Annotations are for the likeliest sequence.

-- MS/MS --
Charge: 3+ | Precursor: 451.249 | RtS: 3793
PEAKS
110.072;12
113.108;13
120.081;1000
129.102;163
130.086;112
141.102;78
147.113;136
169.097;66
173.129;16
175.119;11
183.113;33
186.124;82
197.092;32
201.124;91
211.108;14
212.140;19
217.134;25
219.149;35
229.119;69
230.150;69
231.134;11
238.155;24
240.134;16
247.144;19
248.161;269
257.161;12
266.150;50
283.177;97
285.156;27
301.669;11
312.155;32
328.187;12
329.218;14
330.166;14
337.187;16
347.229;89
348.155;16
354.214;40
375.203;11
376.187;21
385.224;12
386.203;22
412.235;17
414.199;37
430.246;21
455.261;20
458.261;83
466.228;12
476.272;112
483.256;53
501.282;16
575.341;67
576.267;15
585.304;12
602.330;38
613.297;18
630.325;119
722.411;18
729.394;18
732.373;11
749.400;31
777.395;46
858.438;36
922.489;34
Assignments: 147.113 (y_1), 248.161 (y_2), 347.229 (y_3), 476.272 (y_4), 575.341 (y_5), 722.411 (y_6), 922.489 (y_8), 430.246 (b_3), 501.282 (b_4), 630.325 (b_5), 777.395 (b_6), 129.102 (y_1-H2O), 130.086 (y_1-NH3), 230.150 (y_2-H2O), 231.134 (y_2-NH3), 329.218 (y_3-H2O), 458.261 (y_4-H2O), 412.235 (b_3-H2O), 613.297 (b_5-NH3), 602.330 (a_5), 749.400 (a_6), 173.129 (int VT-CO), 183.113 (int VT-H2O), 201.124 (int VT), 211.108 (int VE-H2O), 219.149 (int FV-CO), 229.119 (int VE), 247.144 (int FV), 312.155 (int EVT-H2O), 328.187 (int VEV), 330.166 (int EVT), 348.155 (int AEF), 376.187 (int EFV), 120.081 (F immonium)
ID: (cam)-FPKAEFVEVTK [50%]; alternatively FPK(cam)AEFVEVTK [25%]
Precursor neutral mass: 1350.725 Da

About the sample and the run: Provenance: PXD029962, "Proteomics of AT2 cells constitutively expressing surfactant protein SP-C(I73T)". The sample was sourced from Mus musculus. Recorded for this sample: strain: C57BL/6J; material: isolated lung alveolar type 2 cells; genotype: Sftpc I73T knock-in with Emc3 deletion in AT2 cells (I73T/CreERT;Emc3 flox/flox). The peptides result from digestion with trypsin. Note that the data were acquired on Q Exactive HF with HCD fragmentation.